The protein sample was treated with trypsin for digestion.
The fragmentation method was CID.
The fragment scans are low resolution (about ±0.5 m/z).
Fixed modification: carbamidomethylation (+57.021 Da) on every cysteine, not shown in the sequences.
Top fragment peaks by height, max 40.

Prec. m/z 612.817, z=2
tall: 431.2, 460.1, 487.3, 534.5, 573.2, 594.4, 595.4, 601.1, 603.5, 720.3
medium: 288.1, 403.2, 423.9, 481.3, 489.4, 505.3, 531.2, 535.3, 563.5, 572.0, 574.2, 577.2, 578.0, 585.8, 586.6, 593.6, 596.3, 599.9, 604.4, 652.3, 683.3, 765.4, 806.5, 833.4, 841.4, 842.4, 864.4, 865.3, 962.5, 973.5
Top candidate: FDELFIGDIR, probability 0.99
Mods: none; Explained intensity: 34%; Residues the ladder does not order: F1-D2, I9-R10
Annotated peaks: 288.1 y2, 403.2 y3, 460.1 y4, 505.3 b4, 573.2 y5, 574.2 y5 isotope, 603.5 precursor-H2O++, 652.3 b5, 720.3 y6, 765.4 b6, 833.4 y7, 962.5 y8